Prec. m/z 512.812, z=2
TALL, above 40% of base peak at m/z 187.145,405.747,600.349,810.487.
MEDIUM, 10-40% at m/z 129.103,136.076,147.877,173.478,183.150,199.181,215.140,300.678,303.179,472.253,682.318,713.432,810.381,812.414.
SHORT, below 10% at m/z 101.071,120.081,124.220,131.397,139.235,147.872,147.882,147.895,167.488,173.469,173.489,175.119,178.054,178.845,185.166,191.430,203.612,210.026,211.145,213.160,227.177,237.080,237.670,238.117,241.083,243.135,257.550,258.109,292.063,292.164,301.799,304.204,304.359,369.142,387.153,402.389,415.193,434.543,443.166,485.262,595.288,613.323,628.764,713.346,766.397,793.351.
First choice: TLPLKEAPR (prob. 0.99)
Calculated monoisotopic mass: 1023.6077 Da
Matched intensity: 53%
Bonds covered: 5 of 8
Species: Nitratidesulfovibrio vulgaris
Marked peaks:
175.12	y1
472.25	y4
600.35	y5
300.68	y5++
713.43	y6
810.49	y7
405.75	y7++
215.14	b2
292.16	y5-NH3++
187.15	a2
183.15	internal LP-CO
211.15	internal LP

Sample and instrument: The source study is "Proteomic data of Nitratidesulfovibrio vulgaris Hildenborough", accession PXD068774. The sample material stems from Nitratidesulfovibrio vulgaris str. Hildenborough. Recorded for this sample: strain: Hildenborough DSM 644; material: whole cell pellet; treatment: no sulfamethoxazole; dose: 0 µM; medium: hydrogen, acetate, sulfate; time: day 31, late stationary phase; extract: tryptic digest of crude extract. The proteins were cleaved with trypsin. The instrument in this experiment was Orbitrap Fusion; ions were fragmented by HCD.